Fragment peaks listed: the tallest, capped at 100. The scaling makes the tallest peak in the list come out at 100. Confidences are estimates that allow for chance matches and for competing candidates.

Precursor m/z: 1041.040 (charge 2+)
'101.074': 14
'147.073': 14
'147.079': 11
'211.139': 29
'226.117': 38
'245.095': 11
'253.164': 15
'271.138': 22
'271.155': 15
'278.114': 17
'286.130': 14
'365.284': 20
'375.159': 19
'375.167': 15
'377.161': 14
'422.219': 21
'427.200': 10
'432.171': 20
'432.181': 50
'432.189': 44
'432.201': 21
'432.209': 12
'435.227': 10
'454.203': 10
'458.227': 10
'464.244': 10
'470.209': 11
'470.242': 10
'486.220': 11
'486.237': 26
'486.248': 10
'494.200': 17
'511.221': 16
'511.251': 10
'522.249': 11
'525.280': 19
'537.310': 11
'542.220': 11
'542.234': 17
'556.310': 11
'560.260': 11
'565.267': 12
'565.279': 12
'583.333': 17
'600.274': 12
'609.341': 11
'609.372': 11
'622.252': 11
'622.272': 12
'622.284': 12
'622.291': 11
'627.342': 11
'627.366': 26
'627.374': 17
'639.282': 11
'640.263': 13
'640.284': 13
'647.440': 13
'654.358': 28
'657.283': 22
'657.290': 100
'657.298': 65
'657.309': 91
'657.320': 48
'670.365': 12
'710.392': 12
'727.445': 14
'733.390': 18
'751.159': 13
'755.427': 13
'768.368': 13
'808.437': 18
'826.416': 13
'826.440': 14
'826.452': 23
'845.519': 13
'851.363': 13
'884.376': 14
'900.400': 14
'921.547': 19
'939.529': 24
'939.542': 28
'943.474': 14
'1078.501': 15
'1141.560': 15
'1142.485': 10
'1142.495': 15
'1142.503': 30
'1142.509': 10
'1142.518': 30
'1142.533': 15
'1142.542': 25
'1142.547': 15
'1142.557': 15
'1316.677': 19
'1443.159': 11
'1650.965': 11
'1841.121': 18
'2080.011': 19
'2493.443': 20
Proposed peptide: ATPLLMQALPM(+15.99)GALPQGPMQ
Confidence: 99%
Mods: oxidation on M11 | Elemental formula: C91H153N23O26S3 | Theoretical neutral mass: 2080.0519 Da | Cleavages seen: 10 of 19 | Protein: HLA class II histocompatibility antigen gamma chain (CD74, P04233) | Location: 110-129 | Protein's organism: Homo sapiens | Neutral mass: 2080.065 Da
Peak labels: 147.079 = y1, 278.114 = y2, 375.167 = y3, 432.189 = y4, 560.260 = y5, 609.341 = b6-H2O, 627.342 = b6, 640.284 = y6-NH3, 657.298 = y6, 755.427 = b7, 808.437 = b8-H2O, 826.452 = b8, 921.547 = b9-H2O, 939.529 = b9, 1142.533 = y11

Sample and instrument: The sample is from Homo sapiens. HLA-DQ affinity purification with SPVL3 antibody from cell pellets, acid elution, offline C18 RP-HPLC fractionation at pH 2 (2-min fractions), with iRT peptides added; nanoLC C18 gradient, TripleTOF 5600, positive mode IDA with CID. Experimental condition: run type: fraction series; strain: IHW09013; material: HLA-homozygous B lymphoblastoid cells; medium: RPMI with 15% fetal bovine serum and sodium pyruvate; extract: HLA-DQ-bound peptides (SPVL3 antibody affinity eluate); fraction: RP-HPLC fraction 27. These peptides were analyzed without prior protease digestion. Acquired on TripleTOF 5600.